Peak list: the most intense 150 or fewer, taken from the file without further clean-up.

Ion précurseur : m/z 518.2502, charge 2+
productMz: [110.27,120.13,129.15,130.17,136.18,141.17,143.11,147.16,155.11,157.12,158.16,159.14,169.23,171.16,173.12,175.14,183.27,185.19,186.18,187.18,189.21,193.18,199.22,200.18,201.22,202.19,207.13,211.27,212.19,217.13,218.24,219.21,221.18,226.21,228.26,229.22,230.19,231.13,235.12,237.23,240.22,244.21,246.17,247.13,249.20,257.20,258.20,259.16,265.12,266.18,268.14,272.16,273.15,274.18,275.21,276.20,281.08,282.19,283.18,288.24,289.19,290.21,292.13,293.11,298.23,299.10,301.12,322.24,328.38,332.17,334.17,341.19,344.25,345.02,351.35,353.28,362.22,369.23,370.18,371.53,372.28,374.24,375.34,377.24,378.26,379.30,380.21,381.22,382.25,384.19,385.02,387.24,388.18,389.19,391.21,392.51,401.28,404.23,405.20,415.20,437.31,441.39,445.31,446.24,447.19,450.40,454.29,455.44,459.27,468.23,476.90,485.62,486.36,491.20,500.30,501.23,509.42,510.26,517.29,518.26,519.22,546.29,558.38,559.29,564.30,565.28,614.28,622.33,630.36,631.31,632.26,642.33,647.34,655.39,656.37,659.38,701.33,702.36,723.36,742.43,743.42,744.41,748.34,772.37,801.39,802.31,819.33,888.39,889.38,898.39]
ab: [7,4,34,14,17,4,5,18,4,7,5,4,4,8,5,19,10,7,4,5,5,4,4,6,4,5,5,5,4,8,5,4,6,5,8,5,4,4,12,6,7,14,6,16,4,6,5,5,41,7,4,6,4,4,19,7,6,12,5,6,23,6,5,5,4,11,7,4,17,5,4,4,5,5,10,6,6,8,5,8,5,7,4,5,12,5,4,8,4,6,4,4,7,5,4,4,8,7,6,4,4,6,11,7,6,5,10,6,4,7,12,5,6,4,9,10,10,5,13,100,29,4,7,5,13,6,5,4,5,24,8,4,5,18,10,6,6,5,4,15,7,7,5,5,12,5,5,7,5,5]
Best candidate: M[Oxidation]SGINIDNR
Assignment confidence: 99%
Runners-up: none close
Molecular formula: C40H70N14O16S
Calculated monoisotopic mass: 1034.4815 Da
Error: +4.2 ppm
Matched intensity: 13%
Bonds covered: 7 of 8
Protein: Potassium-transporting ATPase ATP-binding subunit (kdpB, Q8X9F9)
Location: 383-391
Neutral mass: 1034.486 Da
Annotated peaks:
| m/z | ion |
|---|---|
| 631.31 | y5 |
| 289.19 | y2 |
| 175.14 | y1 |
| 801.39 | y7 |
| 235.12 | b2 |
| 509.42 | parent-H2O 2+ |
| 501.23 | b5-H2O |
| 217.13 | b2-H2O |
| 404.23 | y3 |
| 157.12 | y1-H2O |
| 888.39 | y8 |
| 744.41 | y6 |
| 292.13 | b3 |
| 802.31 | y7 isotope |
| 207.13 | a2 |
| 889.38 | y8 isotope |

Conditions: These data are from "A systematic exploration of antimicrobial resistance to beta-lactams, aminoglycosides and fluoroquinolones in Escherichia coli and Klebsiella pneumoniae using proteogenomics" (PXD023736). Taxonomy: Escherichia coli. Clinical Escherichia coli and Klebsiella pneumoniae isolates were profiled by whole genome sequencing, broth microdilution susceptibility testing and shotgun proteomics to see which antimicrobial resistance proteins can be detected by LC-MS/MS and explain resistance to beta-lactams, aminoglycosides and fluoroquinolones. Protein abundances, including porins, were compared between resistant and susceptible isolates. Proteins were digested with trypsin. These are HCD spectra acquired on Orbitrap Fusion Lumos. Fragment tolerance: 0.5 m/z.